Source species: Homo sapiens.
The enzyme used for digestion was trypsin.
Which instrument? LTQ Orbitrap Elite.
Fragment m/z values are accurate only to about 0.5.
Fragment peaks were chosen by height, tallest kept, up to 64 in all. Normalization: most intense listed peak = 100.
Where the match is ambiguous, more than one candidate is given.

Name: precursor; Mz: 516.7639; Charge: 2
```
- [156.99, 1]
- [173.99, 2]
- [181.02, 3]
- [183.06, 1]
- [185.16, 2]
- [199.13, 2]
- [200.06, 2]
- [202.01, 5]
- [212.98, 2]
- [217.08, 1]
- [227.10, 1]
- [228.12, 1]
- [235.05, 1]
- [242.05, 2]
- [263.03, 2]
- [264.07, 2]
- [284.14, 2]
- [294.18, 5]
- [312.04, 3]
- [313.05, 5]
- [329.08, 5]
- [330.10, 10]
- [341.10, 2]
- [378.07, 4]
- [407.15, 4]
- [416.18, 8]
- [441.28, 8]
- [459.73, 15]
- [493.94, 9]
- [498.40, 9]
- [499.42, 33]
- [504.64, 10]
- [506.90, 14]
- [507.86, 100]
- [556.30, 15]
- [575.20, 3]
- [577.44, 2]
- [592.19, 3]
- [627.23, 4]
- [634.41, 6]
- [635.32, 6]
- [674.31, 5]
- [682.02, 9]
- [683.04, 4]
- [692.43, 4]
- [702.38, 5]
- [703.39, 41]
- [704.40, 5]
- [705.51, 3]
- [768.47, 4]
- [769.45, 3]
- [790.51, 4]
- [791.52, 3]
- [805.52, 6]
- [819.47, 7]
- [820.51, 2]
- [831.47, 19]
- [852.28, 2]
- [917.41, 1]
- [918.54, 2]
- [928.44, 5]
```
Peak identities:
| m/z | ion |
|---|---|
| 181.02 | y1 |
| 294.18 | y2 |
| 441.28 | y3 |
| 556.30 | y4 |
| 703.39 | y5 |
| 831.47 | y6 |
| 416.18 | y6++ |
| 918.54 | y7 |
| 459.73 | y7++ |
| 202.01 | b2 |
| 330.10 | b3 |
| 592.19 | b5 |
| 852.28 | b7 |
| 185.16 | b2-NH3 |
| 312.04 | b3-H2O |
| 313.05 | b3-NH3 |
| 575.20 | b5-NH3 |
| 173.99 | a2 |
| 507.86 | p-H2O++ |
| 704.40 | y5 13C |
Assignment: NSQFDFLR(+6.02) (secure, 99%)
Modifications: a heavy SILAC label on R8
Elemental formula: C40[13C]6H67N13O14
Intensity explained: 57%
Bonds covered: 7 of 7
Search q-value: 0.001
Species: Homo sapiens
Measured neutral mass: 1031.513 Da